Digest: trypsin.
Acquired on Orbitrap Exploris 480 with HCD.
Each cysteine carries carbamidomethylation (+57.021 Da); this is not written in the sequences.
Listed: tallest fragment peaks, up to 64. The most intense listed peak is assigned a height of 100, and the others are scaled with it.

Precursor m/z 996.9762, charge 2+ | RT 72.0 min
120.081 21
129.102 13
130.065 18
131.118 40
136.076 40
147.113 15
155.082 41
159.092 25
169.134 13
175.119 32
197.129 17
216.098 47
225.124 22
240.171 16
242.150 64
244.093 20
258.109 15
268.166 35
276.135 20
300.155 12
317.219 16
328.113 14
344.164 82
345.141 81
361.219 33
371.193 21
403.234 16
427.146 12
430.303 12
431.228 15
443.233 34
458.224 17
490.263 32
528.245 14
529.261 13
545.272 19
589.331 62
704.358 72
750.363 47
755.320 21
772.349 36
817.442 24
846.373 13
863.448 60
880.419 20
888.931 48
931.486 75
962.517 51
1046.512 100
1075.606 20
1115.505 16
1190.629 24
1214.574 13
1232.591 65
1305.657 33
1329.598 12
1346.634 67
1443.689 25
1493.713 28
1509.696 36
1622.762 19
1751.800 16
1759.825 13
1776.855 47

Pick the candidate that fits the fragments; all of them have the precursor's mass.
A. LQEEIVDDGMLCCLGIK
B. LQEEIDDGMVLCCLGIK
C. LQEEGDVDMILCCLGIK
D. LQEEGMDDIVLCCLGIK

(D)

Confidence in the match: firm
Fragment assignments: b2 242.150 | y7 863.448 | y8 962.517 | y6 750.363 | y11 1305.657 | y13 1493.713 | y10 1190.629 | b2-17 225.124 | b3 371.193 | y9 1075.606 | y14 1622.762 | y15 1751.800 | y3 317.219 | y1 147.113 | y1-18 129.102 | y4 430.303